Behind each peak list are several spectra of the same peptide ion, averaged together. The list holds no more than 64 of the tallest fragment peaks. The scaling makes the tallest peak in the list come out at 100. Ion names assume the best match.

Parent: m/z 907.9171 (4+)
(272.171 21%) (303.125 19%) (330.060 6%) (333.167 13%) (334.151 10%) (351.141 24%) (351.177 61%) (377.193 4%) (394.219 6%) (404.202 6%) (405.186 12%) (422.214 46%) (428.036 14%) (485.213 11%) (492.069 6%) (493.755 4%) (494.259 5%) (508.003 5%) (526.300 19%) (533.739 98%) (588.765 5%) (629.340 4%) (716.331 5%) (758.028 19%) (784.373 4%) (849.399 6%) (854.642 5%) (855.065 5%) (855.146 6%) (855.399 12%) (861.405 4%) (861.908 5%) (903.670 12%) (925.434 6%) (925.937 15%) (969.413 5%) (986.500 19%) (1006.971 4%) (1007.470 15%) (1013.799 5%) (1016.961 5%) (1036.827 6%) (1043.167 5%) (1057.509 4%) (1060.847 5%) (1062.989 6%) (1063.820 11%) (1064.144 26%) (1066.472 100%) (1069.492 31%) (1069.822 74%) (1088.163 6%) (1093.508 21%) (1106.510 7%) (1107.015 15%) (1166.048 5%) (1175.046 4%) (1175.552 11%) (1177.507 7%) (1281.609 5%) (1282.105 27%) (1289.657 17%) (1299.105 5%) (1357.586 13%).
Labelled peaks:
y9: 1066.472
y9^2+: 533.739
y28^3+: 1069.822
b3: 351.177
b4: 422.214
b23^2+: 1282.105
y29^3+: 1093.508
y2: 272.171
b21^3+: 758.028
y17-H2O^2+: 1007.470
y11: 1357.586
b3-H2O: 333.167
parent-NH3^4+: 903.670
b23^3+ M+1: 855.399
b4-NH3: 405.186
y8^2+: 485.213
b3-NH3: 334.151
y10-NH3: 1177.507
b4-H2O: 404.202
a4: 394.219
y26^3+: 1013.799
y10-H2O^2+: 588.765
y8: 969.413
b23^3+: 855.065
y30^4+: 854.642
y6: 629.340
internal HAPA: 377.193
Proposed sequence: VNHAPAN(deam)AQEHEAARPSPQHQYQPPY(ph)ASAQPR
Confidence: favoured
Alternative assignments: nothing close

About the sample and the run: Source species: Escherichia coli. MS/MS fragmentation: HCD.